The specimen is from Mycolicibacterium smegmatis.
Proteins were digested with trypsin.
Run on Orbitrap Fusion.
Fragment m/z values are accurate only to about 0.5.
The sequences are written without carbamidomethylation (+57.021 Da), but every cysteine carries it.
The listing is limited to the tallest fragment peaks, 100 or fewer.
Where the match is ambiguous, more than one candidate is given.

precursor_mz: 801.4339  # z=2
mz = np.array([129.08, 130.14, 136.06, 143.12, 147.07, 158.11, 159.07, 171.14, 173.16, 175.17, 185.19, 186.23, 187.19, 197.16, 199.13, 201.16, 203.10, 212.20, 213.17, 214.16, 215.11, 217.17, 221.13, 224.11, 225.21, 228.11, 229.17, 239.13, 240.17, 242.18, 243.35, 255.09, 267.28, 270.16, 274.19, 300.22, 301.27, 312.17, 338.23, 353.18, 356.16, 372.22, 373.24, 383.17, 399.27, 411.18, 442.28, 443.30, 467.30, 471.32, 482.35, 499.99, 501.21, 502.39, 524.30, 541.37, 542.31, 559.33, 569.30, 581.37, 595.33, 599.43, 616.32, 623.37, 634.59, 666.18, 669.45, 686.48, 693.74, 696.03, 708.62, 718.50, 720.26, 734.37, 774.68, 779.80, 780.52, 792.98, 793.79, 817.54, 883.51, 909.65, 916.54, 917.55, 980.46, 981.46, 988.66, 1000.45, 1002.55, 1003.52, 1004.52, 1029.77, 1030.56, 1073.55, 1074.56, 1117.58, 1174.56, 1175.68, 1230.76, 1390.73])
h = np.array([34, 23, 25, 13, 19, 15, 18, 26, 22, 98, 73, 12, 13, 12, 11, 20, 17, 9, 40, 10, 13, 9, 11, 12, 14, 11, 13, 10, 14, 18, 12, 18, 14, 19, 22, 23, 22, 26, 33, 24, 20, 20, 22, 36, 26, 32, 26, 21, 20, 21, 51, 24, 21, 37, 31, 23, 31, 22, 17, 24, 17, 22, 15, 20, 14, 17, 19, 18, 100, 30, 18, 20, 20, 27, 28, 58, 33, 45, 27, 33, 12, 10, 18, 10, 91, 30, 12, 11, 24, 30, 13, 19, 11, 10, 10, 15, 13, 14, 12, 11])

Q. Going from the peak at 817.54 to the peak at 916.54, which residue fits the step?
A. They sit 99.00 apart, and that matches valine (V) (residue mass 99.07).

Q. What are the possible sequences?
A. TDRAELVGSANTLVR
Confidence: very high, 99%

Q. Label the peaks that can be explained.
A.
175.17 → y1
274.19 → y2
817.54 → y8
916.54 → y9
1029.77 → y10
693.74 → y13++
217.17 → b2
373.24 → b3
686.48 → b6
1000.45 → b10
158.11 → y1-NH3
471.32 → y4-NH3
199.13 → b2-H2O
356.16 → b3-NH3
669.45 → b6-NH3
917.55 → y9 13C

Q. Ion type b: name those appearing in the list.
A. b2, b3, b6 and b10.

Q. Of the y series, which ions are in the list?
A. y1, y2, y8, y9, y10 and y13.